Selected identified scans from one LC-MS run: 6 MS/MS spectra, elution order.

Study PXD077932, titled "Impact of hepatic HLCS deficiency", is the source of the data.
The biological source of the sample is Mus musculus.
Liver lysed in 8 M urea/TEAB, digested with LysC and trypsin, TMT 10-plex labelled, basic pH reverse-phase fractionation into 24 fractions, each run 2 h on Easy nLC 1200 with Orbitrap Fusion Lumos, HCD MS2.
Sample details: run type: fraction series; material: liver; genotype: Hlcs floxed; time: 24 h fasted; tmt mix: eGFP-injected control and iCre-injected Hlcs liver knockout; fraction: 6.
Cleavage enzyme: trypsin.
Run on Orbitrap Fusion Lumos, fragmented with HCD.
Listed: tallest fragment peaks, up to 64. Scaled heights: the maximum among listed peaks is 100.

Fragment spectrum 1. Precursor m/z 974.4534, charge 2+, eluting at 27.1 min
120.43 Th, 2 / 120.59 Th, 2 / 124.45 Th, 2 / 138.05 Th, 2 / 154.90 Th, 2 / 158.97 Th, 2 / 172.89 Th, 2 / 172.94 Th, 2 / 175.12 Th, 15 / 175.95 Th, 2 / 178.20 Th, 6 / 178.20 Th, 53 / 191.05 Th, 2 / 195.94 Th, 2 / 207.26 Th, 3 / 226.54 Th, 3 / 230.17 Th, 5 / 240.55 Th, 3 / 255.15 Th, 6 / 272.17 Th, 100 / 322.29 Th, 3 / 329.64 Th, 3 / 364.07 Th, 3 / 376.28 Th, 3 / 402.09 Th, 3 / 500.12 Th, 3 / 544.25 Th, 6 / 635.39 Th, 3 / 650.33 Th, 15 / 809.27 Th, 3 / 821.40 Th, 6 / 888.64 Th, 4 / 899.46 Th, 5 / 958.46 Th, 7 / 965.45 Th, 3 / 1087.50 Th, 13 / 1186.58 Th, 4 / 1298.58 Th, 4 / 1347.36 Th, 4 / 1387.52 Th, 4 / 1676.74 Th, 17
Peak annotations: {"y1": 175.12, "y2": 272.17, "y12": 1298.58, "b4": 650.33, "b6": 821.40, "b7": 958.46, "b8": 1087.50, "b8++": 544.25, "b9": 1186.58, "b14": 1676.74, "y2-NH3": 255.15, "precursor-H2O++": 965.45, "cleaved tag": 230.17}
Match: [TMT6plex]-GTFDGNHEVSNSSDPR (90%)
Intensity explained: 61% | Cleavages seen: 7 of 15 | Residues the ladder does not order: G1-D4, G5-N6, S10-D14

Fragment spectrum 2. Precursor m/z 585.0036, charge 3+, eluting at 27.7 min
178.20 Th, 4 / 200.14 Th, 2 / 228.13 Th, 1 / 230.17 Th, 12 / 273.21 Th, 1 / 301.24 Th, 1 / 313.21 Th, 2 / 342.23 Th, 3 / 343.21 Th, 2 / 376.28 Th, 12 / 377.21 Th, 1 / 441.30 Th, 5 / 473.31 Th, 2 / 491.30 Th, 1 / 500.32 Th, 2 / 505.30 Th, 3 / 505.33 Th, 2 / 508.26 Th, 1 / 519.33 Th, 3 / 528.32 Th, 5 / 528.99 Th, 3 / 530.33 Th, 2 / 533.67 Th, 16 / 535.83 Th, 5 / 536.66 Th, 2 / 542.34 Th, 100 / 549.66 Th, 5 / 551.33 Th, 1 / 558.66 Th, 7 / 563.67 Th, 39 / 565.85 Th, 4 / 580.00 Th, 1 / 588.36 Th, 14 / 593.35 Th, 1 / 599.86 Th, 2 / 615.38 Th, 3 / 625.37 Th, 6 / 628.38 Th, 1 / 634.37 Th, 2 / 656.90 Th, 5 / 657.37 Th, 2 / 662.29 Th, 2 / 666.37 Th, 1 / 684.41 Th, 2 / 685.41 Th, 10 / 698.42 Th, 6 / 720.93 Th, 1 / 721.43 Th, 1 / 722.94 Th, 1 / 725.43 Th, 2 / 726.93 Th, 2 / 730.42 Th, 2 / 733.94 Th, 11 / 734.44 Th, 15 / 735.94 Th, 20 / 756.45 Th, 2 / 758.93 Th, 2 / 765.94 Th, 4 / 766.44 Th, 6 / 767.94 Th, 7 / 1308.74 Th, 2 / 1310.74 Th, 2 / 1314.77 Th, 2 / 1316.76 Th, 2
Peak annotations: {"y1": 376.28, "y2": 491.30, "y3": 588.36, "y4++": 473.31, "y5++": 530.33, "y6++": 565.85, "y7++": 615.38, "b1": 377.21, "precursor-CH4SO+++": 563.67, "cleaved tag": 230.17}
Match: [TMT6plex]-M[Oxidation]M[Oxidation]VANK[TMT6plex]PDK[TMT6plex] (90%)
Intensity explained: 23% | Cleavages seen: 8 of 8 | Residues the ladder does not order: none

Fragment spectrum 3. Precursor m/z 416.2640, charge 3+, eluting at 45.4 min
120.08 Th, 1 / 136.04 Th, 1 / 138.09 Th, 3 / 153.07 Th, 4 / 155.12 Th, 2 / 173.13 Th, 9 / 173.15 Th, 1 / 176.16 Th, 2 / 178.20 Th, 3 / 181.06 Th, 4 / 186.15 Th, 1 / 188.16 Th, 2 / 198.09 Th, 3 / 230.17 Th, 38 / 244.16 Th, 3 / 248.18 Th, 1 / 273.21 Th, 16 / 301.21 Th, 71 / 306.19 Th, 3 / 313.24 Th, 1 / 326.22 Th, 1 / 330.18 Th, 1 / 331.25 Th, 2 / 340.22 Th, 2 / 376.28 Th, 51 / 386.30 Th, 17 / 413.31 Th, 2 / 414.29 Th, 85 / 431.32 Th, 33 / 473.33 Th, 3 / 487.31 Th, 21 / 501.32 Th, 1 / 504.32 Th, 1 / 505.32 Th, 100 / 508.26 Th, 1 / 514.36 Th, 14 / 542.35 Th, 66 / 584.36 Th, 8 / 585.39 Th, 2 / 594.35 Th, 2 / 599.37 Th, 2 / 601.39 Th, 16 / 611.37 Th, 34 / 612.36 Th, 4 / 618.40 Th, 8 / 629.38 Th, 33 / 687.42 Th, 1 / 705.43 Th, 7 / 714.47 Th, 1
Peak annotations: {"y1": 376.28, "y2": 505.32, "y3": 618.40, "y4": 705.43, "b1": 301.21, "b2": 414.29, "b3": 542.35, "b4": 629.38, "y2-H2O": 487.31, "y2-H2O++": 244.16, "y4-H2O": 687.42, "b4-H2O": 611.37, "b4-NH3": 612.36, "a1": 273.21, "a2": 386.30, "a3": 514.36, "a4": 601.39, "cleaved tag": 230.17}
Match: [TMT6plex]-ALQSIEK[TMT6plex] (99%)
Intensity explained: 85% | Cleavages seen: 6 of 6 | Residues the ladder does not order: none

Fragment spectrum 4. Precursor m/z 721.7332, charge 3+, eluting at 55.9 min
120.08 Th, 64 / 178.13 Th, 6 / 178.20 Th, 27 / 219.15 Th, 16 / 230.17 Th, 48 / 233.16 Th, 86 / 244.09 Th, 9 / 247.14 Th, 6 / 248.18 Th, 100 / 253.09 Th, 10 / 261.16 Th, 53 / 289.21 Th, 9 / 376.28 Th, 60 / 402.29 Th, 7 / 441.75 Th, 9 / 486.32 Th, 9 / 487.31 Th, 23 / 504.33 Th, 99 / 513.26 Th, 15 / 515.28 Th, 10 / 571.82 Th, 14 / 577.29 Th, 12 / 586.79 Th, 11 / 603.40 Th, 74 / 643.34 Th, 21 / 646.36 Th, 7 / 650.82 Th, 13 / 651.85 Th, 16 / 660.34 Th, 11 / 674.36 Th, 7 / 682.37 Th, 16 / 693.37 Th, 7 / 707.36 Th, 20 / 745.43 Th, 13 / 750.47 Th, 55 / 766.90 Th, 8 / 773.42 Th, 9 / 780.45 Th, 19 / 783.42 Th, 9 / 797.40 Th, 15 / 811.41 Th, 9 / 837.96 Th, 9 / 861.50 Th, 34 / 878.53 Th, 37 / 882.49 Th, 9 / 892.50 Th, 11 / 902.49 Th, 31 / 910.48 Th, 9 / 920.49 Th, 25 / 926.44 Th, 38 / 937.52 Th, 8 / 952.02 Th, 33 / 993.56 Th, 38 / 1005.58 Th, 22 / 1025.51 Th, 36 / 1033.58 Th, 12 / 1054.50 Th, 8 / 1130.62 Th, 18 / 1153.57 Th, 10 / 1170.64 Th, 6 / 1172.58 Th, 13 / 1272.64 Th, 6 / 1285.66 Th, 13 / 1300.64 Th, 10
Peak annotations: {"y1": 376.28, "y2": 504.33, "y3": 603.40, "y4": 750.47, "y5": 878.53, "y6": 993.56, "y7": 1130.62, "b6": 920.49, "b7": 1033.58, "b8": 1170.64, "b9": 1285.66, "b9++": 643.34, "b10++": 707.36, "y2-H2O": 486.32, "y2-NH3": 487.31, "y5-NH3": 861.50, "b6-H2O": 902.49, "a6": 892.50, "a7": 1005.58, "internal FV-CO": 219.15, "internal DQ": 244.09, "internal FV": 247.14, "internal HD": 253.09, "imm(F)": 120.08, "cleaved tag": 230.17}
Match: [TMT6plex]-LFVEDSIHDQFVQK[TMT6plex] (99%)
Intensity explained: 52% | Cleavages seen: 8 of 13 | Residues the ladder does not order: L1-S6

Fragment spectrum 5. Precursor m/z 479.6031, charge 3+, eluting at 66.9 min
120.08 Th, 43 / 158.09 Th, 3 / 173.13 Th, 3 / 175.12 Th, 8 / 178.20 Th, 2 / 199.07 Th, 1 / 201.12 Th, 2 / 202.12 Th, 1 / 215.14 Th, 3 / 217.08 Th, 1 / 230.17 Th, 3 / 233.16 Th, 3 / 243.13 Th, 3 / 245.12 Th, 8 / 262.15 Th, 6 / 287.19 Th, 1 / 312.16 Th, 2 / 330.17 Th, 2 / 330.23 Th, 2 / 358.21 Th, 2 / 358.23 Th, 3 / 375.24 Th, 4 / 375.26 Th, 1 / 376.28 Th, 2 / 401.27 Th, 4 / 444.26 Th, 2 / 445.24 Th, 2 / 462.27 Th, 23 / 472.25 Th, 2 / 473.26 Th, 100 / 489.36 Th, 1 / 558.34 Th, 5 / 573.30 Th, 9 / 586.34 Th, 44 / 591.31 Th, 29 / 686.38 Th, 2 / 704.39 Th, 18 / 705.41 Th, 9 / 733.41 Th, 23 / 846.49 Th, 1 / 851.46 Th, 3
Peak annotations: {"y1": 175.12, "y2": 262.15, "y3": 375.24, "y4": 462.27, "y5": 591.31, "y6": 704.39, "y7": 851.46, "b1": 287.19, "b2": 358.23, "b3": 473.26, "b4": 586.34, "b5": 733.41, "b6": 846.49, "y1-NH3": 158.09, "y2-NH3": 245.12, "y3-NH3": 358.21, "y4-H2O": 444.26, "y4-NH3": 445.24, "y5-H2O": 573.30, "y6-H2O": 686.38, "a2": 330.23, "a4": 558.34, "a5": 705.41, "internal SL-CO": 173.13, "internal ES-H2O": 199.07, "internal SL": 201.12, "internal LE-CO": 215.14, "internal ES": 217.08, "internal LE": 243.13, "internal LES-H2O": 312.16, "internal LES": 330.17, "imm(F)": 120.08, "cleaved tag": 230.17}
Match: [TMT6plex]-GADIFLESLSR (99%)
Intensity explained: 96% | Cleavages seen: 10 of 10 | Residues the ladder does not order: none

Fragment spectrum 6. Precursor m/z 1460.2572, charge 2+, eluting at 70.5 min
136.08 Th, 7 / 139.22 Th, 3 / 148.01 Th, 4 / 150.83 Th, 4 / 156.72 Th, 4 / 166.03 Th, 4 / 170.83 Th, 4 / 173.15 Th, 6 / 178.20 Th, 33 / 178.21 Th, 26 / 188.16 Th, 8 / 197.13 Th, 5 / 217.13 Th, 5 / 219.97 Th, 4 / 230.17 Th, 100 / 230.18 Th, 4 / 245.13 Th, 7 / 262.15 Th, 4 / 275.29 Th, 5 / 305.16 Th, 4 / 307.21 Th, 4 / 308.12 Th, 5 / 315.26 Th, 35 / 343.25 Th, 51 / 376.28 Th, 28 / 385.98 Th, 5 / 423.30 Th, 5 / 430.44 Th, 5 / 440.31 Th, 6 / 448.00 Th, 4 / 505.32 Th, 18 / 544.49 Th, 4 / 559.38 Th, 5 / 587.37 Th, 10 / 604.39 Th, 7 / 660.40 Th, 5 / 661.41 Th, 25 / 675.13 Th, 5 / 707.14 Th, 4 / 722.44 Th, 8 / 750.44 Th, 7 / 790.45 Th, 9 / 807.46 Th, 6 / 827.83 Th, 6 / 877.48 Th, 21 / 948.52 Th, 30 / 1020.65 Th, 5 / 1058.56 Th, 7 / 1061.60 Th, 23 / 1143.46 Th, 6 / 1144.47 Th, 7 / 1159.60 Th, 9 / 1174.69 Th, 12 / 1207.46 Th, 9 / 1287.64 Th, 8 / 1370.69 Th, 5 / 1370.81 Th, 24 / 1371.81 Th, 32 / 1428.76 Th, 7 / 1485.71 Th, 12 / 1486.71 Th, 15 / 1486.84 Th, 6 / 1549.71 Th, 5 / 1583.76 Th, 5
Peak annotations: {"y1": 376.28, "y2": 505.32, "y3": 604.39, "y4": 661.41, "y5": 790.45, "y6": 877.48, "y7": 948.52, "y8": 1061.60, "y9": 1174.69, "y11": 1370.81, "b1": 343.25, "b2": 440.31, "b3": 587.37, "b4": 750.44, "b5": 807.46, "b9": 1287.64, "b11": 1549.71, "b10-CH4SO": 1370.69, "b11-CH4SO": 1485.71, "a1": 315.26, "a3": 559.38, "a4": 722.44, "internal PV": 197.13, "internal PF-CO": 217.13, "internal PF": 245.13, "internal YGS": 308.12, "internal PVII": 423.30, "imm(Y)": 136.08, "cleaved tag": 230.17, "y11 isotope": 1371.81, "b11-CH4SO isotope": 1486.71}
Match: [TMT6plex]-IPFYGSYTEM[Oxidation]DPVIIASEGVEK[TMT6plex] (99%)
Intensity explained: 71% | Cleavages seen: 16 of 21 | Residues the ladder does not order: S6-E9, M10-D11, P12-V13